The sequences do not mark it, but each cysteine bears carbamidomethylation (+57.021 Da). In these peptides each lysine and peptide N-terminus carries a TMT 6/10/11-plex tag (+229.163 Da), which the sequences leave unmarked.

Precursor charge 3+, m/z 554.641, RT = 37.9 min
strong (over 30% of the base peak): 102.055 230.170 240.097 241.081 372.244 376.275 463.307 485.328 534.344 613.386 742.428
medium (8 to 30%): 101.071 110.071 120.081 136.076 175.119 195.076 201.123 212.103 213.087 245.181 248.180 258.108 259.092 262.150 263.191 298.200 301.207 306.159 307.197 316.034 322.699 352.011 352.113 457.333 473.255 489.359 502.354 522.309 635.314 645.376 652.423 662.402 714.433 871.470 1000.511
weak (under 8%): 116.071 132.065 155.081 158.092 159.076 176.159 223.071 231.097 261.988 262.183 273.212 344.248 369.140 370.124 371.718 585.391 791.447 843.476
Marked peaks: 376.275: y1 +K | 463.307: y2 +S | 534.344: y3 +A | 662.402: y4 +Q | 791.447: y5 +E | 301.207: b1 +A | 372.244: b2 +A | 485.328: b3 +L | 613.386: b4 +Q | 742.428: b5 +E | 871.470: b6 +E | 1000.511: b7 +E | 645.376: y4-NH3 | 322.699: y4-H2O^2+ | 273.212: a1 | 344.248: a2 | 457.333: a3 | 585.391: a4 | 714.433: a5 | 843.476: a6 | 159.076: internal AS | 231.097: internal EE-CO | 240.097: internal QE-H2O | 241.081: internal EE-H2O | 258.108: internal QE | 259.092: internal EE | 101.071: imm(Q) | 102.055: imm(E) | 230.170: whole tag
Peptide matches:
1) AALQEEEQASK (firm, 99%)
PTMs: only the fixed ones
Formula: C65[13C]8H122N16[15N]2O25
Monoisotopic mass: 1660.9038 Da
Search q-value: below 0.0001
Protein match: Kinesin-like protein KIF2A (Kif2a, P28740)
Location: 685-695

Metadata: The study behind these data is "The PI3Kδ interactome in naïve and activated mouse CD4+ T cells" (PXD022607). Derived from Mus musculus. Sample conditions: material: CD4+ T cell blasts; extract: streptavidin affinity purification; mixed: p110δ-AviTag vs control pull-down, unstimulated vs TCR-stimulated. The proteins were cleaved with trypsin. Instrument: Q Exactive Plus; fragmentation: HCD.